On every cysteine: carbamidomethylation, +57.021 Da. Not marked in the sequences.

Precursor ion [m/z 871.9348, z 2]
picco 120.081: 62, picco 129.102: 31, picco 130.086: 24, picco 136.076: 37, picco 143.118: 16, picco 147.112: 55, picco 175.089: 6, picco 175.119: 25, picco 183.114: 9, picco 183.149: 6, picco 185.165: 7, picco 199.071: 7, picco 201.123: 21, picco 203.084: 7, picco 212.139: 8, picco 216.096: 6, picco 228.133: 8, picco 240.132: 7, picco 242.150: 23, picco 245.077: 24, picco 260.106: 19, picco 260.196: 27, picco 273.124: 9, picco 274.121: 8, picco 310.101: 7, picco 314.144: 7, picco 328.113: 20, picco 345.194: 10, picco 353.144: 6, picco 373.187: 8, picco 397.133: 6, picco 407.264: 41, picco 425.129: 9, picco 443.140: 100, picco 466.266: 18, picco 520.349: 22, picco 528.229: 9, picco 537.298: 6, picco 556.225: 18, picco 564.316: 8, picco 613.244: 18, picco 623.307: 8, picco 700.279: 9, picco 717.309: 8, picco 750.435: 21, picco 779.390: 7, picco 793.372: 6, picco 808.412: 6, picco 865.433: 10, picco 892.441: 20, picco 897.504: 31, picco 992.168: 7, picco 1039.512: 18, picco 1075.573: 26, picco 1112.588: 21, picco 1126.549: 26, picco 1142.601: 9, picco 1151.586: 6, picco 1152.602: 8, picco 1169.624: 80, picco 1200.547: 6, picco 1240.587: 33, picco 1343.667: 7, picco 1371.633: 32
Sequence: QSEDLGSQFTEIFIK via the M+1 peak
P(correct): 0.90
Mods: none | Chemical formula: C78H120N18O27 | Calculated monoisotopic mass: 1740.8570 Da | Explained intensity: 54% | Taxon: Homo sapiens | Observed mass: 1741.855 Da (M+1 peak)
Peak labels: imm. F at 120.081, y1-H2O at 129.102, y1-NH3 at 130.086, y1 at 147.112, b2-NH3 at 199.071, b2 at 216.096, int(ED) at 245.077, y2 at 260.196, b3-NH3 at 328.113, y3 at 407.264, b4-NH3 at 443.140, y4 at 520.349, b5-NH3 at 556.225, b6-NH3 at 613.244, b7-NH3 at 700.279, b7 at 717.309, y6 at 750.435, y7 at 897.504, y9 at 1112.588, y10-NH3 at 1152.602, y10 at 1169.624

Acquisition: The sample was obtained from Homo sapiens. Experimental condition: material: colon mucosal biopsy (sigmoid colon); clinical group: healthy; treatment: snap frozen; time: 0 min before stabilization; method: label-free nanoLC-MS/MS, Q Exactive Plus, positive HCD. Proteolytic enzyme: trypsin. Fragment ions were generated by HCD.